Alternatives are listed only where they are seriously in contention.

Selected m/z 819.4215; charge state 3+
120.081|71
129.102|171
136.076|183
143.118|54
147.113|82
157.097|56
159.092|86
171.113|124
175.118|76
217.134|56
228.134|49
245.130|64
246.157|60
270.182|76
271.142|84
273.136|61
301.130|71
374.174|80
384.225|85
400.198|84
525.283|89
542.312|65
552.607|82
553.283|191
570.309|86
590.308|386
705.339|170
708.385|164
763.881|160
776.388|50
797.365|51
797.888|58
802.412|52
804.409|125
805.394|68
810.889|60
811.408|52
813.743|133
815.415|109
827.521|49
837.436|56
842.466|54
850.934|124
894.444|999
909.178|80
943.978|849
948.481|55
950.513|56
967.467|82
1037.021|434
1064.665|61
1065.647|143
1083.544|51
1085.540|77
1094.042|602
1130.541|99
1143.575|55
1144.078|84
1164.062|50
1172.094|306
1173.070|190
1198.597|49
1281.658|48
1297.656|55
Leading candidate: IGVNWVSATRLEYYVDGQMVR, 0.99
Calculated monoisotopic mass: 2455.2318 Da | Precursor mass error: +4.4 ppm | Intensity explained: 73% | Cleavages seen: 14 of 20 | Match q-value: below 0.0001 | Protein match: Beta-agarase (Celly_2860, F0RBM7) | Measured neutral mass: 2455.243 Da
Interpreted peaks: y1 at 175.118, y5 at 590.308, y6 at 705.339, y7 at 804.409, y8 at 967.467, y9 at 1130.541, y13^2 at 815.415, y14^2 at 850.934, y15^2 at 894.444, y16^2 at 943.978, y17^2 at 1037.021, y18^2 at 1094.042, y19^2 at 1143.575, y20^2 at 1172.094, b2 at 171.113, b3 at 270.182, b4 at 384.225, b5 at 570.309, y18-17^2 at 1085.540, b5-17 at 553.283, b19-17^2 at 1083.544, a2 at 143.118, a5 at 542.312, precursor-17^3 at 813.743, internal-GV-28 at 129.102, internal-GV at 157.097, internal-GVN at 271.142, internal-NW-28 at 273.136, internal-NW at 301.130, internal-VNW at 400.198, imm Y at 136.076, imm W at 159.092, y19^2 M+1 at 1144.078

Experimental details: Species in the dataset: Cellulophaga lytica and Pseudosulfitobacter pseudonitzschiae. Sample conditions: material: cells from agar colonies; medium: RMAR agar (1.2% agar). Cleavage enzyme: trypsin. Setup: Orbitrap Exploris 480, HCD.